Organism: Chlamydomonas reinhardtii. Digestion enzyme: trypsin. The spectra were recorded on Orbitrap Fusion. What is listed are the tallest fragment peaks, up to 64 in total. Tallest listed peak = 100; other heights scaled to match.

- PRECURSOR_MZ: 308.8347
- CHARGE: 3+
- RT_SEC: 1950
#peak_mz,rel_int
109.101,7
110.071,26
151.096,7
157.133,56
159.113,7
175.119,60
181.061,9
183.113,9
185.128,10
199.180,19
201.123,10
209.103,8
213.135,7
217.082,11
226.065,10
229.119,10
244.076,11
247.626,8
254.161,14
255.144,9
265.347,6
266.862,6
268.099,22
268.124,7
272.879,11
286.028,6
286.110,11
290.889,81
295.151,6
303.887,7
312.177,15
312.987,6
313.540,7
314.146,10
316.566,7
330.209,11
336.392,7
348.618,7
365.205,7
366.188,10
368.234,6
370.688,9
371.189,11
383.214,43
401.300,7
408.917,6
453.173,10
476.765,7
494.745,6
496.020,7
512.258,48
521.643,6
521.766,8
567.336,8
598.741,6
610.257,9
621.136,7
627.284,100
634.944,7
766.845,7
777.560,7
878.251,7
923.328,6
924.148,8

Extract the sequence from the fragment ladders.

A precursor at m/z 308.8347 with charge 3+ means a neutral mass of 923.482 Da.

y ladder, read from the C-terminal end, beginning with water plus a proton (19.018):
y1 175.119: +156.101 = R
y2 312.177: +137.058 = H
y3 383.214: +71.037 = A
y4 512.258: +129.044 = E
y5 627.284: +115.026 = D
Delta (MH+ - last y): 297.21 = a gap, left open

These singly charged ions give only part of the sequence: [gap 297.21]DEAHR.

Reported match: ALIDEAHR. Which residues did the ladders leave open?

- ALI: calculated 297.205, observed 297.21
Whole peptide: calculated 923.482 Da, measured 923.482.

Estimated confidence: 0.99
Fragment annotation: 110.071 is immonium H; 157.133 is a2; 175.119 is y1; 185.128 is b2; 201.123 is ID-CO internal; 209.103 is AH internal; 229.119 is ID internal; 247.626 is y4-H2O^2+; 295.151 is y2-NH3; 312.177 is y2; 314.146 is y5^2+; 365.205 is y3-H2O; 366.188 is y3-NH3; 370.688 is y6^2+; 383.214 is y3; 453.173 is DEAH internal; 512.258 is y4; 610.257 is y5-NH3; 627.284 is y5